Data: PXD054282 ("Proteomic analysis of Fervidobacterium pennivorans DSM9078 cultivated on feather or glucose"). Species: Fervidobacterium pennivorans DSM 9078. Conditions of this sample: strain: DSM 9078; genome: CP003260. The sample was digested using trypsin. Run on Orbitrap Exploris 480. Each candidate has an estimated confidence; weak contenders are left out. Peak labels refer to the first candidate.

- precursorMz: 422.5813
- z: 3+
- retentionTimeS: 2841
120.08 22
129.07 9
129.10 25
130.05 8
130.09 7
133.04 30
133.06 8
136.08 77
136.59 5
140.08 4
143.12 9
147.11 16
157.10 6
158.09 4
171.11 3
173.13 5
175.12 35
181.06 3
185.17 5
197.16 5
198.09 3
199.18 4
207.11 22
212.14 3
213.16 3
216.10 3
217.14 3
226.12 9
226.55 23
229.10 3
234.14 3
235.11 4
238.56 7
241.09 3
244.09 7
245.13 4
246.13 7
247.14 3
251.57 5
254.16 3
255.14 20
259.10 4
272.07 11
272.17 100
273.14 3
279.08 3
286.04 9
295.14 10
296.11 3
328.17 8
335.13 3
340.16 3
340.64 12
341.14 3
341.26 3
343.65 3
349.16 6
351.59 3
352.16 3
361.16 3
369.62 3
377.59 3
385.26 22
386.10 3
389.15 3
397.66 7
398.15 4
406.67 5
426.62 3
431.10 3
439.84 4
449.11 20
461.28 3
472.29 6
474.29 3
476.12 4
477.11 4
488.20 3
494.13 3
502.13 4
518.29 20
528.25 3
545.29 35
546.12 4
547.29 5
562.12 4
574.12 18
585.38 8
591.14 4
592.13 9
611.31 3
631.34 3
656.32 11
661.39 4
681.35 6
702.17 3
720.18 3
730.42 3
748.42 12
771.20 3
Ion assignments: 147.11 is y1, 461.28 is y5, 518.29 is y6, 681.35 is y7, 341.26 is b3, 472.29 is b4, 585.38 is b5, 129.10 is y1-H2O, 130.09 is y1-NH3, 730.42 is b6-H2O, 136.08 is imm. Y
Proposed sequence: KVLMLYGGGSIK (95%)
Mods: none; Calculated monoisotopic mass: 1264.7213 Da; From protein: Fe-dependent oxidoreductase, alcohol dehydrogenase (Ferpe_1959, H9UER4); Organism: Fervidobacterium pennivorans; Observed mass: 1264.722 Da; Order not shown by the fragments: K1-L3, G8-I11